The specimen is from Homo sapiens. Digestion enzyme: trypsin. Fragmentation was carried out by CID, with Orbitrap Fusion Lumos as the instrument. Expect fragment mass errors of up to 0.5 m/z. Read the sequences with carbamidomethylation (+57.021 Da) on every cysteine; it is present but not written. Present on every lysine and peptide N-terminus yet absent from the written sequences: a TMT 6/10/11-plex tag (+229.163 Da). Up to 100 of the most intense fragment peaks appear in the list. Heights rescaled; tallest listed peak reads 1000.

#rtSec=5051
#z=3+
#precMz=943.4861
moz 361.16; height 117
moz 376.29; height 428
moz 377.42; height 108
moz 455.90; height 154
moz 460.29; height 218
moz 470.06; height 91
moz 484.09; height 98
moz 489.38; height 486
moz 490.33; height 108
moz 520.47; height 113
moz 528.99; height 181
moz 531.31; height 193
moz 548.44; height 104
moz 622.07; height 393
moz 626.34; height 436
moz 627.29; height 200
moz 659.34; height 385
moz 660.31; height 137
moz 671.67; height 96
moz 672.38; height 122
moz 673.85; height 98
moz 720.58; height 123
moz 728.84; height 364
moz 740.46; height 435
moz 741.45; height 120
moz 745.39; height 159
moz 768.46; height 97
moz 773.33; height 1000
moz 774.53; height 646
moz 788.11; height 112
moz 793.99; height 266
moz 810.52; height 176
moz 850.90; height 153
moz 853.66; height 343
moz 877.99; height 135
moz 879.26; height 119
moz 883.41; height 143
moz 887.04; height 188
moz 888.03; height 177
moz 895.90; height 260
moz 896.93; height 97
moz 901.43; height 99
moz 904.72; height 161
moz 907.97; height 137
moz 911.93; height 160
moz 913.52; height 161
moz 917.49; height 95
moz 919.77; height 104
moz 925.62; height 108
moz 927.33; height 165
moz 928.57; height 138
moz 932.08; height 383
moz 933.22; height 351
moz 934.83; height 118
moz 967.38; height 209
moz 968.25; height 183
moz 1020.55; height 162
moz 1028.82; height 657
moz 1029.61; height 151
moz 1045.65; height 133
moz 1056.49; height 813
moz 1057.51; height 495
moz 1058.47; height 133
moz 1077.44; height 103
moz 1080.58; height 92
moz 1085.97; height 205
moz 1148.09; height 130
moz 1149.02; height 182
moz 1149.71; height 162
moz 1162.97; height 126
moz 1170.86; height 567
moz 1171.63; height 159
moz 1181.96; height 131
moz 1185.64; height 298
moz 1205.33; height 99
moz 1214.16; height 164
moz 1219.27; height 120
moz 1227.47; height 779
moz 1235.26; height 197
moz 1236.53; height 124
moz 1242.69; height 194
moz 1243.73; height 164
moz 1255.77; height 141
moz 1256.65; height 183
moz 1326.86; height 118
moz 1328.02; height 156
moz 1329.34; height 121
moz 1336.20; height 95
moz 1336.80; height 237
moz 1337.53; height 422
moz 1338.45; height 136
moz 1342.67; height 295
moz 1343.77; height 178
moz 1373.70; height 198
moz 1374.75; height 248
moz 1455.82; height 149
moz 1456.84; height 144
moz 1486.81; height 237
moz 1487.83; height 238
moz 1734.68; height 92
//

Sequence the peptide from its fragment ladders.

In neutral form, the 3+ precursor at m/z 943.4861 has a mass of 2827.436 Da.

For the y series, read from the C-terminus and start from water plus a proton (19.018):
y1 376.29: +357.27 = K(+229.16)
y2 489.38: +113.09 = L/I
y3 626.34: +136.96 = H
y4 740.46: +114.12 = N
y5 853.66: +113.20 = L/I
y? 1255.77: +402.11 = unidentified residues
y? 1342.67: +86.90 = S
y? 1455.82: +113.15 = L/I
From the end of the y ladder to the whole peptide (MH+): 1372.62 = unidentified residues

b series read N-terminus first; origin at a proton (1.007):
b1 361.16: +360.15 = M with the terminal +229.16
b2 460.29: +99.13 = V
b3 531.31: +71.02 = A
b4 659.34: +128.03 = Q
b5 773.33: +113.99 = N
b? 1056.49: +283.16 = possibly P + W (order not shown)
b? 1242.69: +186.20 = W
b? 1373.70: +131.01 = M
b? 1486.81: +113.11 = L/I

The steps fix MVAQN[gap 283.16]WMLS[gap 402.11]LNHLK, where a mass stands for residues that they leave open. Mass does not tell L from I, so L stands for either.

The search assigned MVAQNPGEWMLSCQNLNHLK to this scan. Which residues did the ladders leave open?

283.16 = PGE (calculated 283.117)
402.11 = C(+57.02)QN (calculated 402.132)
The whole peptide comes to 2827.434 Da, against 2827.436 measured.

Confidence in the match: almost certain, 99%
Ions assigned:
- 361.16: b(1)
- 376.29: y(1)
- 377.42: y(1) iso1
- 460.29: b(2)
- 489.38: y(2)
- 490.33: y(2) iso1
- 531.31: b(3)
- 548.44: y(7)^2+
- 626.34: y(3)
- 627.29: y(3) iso1
- 659.34: b(4)
- 660.31: b(4) iso1
- 728.84: y(10)^2+
- 740.46: y(4)
- 741.45: y(4) iso1
- 745.39: a(5)
- 773.33: b(5)
- 774.53: b(5) iso1
- 793.99: y(11)^2+
- 853.66: y(5)
- 887.04: y(12)^2+
- 1028.82: y(15)^2+
- 1056.49: b(8)
- 1057.51: b(8) iso1
- 1149.71: y(17)^2+
- 1170.86: b(18)^2+
- 1227.47: b(19)^2+
- 1242.69: b(9)
- 1243.73: b(9) iso1
- 1255.77: y(8)
- 1342.67: y(9)
- 1343.77: y(9) iso1
- 1373.70: b(10)
- 1455.82: y(10)
- 1456.84: y(10) iso1
- 1486.81: b(11)
- 1487.83: b(11) iso1